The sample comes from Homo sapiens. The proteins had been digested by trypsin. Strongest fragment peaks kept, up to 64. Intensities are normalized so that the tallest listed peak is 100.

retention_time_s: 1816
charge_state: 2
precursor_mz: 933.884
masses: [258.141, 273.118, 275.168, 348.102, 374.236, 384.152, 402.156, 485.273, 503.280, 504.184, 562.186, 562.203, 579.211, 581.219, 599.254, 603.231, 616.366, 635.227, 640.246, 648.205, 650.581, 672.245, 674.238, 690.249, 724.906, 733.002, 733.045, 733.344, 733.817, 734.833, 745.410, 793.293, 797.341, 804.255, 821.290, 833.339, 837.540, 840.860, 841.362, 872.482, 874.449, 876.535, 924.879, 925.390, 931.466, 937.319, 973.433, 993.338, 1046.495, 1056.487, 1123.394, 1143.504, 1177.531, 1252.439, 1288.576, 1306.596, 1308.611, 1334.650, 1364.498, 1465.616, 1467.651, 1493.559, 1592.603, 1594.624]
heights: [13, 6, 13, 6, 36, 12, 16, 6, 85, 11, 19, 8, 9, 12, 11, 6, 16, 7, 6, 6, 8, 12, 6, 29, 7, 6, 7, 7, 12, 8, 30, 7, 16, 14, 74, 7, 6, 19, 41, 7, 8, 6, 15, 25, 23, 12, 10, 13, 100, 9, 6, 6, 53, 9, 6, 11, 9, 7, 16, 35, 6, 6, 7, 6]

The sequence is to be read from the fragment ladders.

Precursor neutral mass is 1865.753 Da (m/z 933.884, charge state 2+).

From the C-terminus, the y series, with water plus one proton (19.018) as its origin:
y2 275.168: +256.150 = a gap, perhaps K + Q
y3 374.236: +99.068 = V
y4 503.280: +129.044 = E
y5 616.366: +113.086 = L/I
y6 745.410: +129.044 = E
y7 874.449: +129.039 = E
y8 931.466: +57.017 = G
y9 1046.495: +115.029 = D
y10 1177.531: +131.036 = M
y12 1465.616: +288.085 = a gap, perhaps C(+57.02) + Q
Delta mass, final y ion to intact peptide (MH+): 401.14 = a gap, not read here

Beginning at a proton (1.007), read the b ions from the N-terminus:
b ion 402.156: +401.149 = a gap, not read here
b ion 562.186: +160.030 = C(+57.02)
b ion 690.249: +128.063 = Q
b ion 821.290: +131.041 = M
b ion 993.338: +172.048 = a gap, perhaps D + G
b ion 1364.498: +371.160 = a gap, not read here
b ion 1493.559: +129.061 = E
How far from the last b ion to MH+ minus water? 355.19 = a gap, not read here

So far the sequence reads <gap 401.149>C(cam)QMDGEELEV<gap 256.150>, with masses in place of the unread parts. Leu and Ile weigh the same, so both are written L.

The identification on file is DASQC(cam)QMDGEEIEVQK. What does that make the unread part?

The gap of 401.149 is DASQ, calculated 401.155.
The gap of 256.150 is QK, calculated 256.154.
The peptide's calculated mass is 1865.777 Da.

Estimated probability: 99%
Annotation:
* 258.141 = y2-NH3
* 275.168 = y2
* 374.236 = y3
* 384.152 = b4-H2O
* 402.156 = b4
* 485.273 = y4-H2O
* 503.280 = y4
* 504.184 = int. SQC(cam)Q
* 562.186 = b5
* 616.366 = y5
* 672.245 = b6-H2O
* 690.249 = b6
* 745.410 = y6
* 793.293 = a7
* 797.341 = y13++
* 804.255 = b7-NH3
* 821.290 = b7
* 840.860 = y14++
* 874.449 = y7
* 924.879 = precursor-H2O++
* 925.390 = precursor-NH3++
* 931.466 = y8
* 993.338 = b9
* 1046.495 = y9
* 1177.531 = y10
* 1288.576 = y11-NH3
* 1364.498 = b12
* 1465.616 = y12
* 1493.559 = b13
* 1592.603 = b14